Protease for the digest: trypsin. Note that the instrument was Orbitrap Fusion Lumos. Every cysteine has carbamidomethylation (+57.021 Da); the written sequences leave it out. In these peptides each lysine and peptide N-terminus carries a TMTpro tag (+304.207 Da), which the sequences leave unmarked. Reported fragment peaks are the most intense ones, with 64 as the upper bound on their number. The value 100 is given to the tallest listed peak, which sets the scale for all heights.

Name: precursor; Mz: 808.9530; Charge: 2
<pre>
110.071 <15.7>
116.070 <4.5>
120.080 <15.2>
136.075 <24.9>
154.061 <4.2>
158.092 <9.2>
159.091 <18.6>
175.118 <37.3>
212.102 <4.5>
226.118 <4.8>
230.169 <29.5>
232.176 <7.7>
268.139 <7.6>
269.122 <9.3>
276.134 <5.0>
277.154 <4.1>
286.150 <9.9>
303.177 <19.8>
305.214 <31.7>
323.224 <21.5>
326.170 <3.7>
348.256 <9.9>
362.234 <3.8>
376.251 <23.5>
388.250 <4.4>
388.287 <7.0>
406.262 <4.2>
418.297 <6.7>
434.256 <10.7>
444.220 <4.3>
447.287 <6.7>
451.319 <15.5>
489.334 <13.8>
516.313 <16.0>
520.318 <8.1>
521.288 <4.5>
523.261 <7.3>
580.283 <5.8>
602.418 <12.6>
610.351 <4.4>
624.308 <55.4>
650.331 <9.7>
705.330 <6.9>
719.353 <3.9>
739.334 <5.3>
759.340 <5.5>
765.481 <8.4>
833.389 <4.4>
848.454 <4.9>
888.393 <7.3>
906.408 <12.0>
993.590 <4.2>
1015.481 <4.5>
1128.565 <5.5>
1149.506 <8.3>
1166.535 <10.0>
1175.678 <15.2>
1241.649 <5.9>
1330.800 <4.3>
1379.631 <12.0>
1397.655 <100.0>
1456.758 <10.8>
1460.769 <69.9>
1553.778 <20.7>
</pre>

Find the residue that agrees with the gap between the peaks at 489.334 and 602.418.
Here the gap is 113.084, a match for leucine or isoleucine (L/I) with its residue mass of 113.084.

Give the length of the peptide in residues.
The peptide has 11 residues.

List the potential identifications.
AILYLN[+0.9840]TGYQR, 0.99

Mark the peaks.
[(175.118, "y1+"), (303.177, "y2+"), (523.261, "y4+"), (624.308, "y5+"), (739.334, "y6+"), (1015.481, "y8+"), (1128.565, "y9+"), (1241.649, "y10+"), (376.251, "b1+"), (489.334, "b2+"), (602.418, "b3+"), (765.481, "b4+"), (993.590, "b6+"), (158.092, "y1-NH3+"), (286.150, "y2-NH3+"), (348.256, "a1+"), (136.075, "immonium Y"), (305.214, "tag ion")]

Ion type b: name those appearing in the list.
b1, b2, b3, b4 and b6.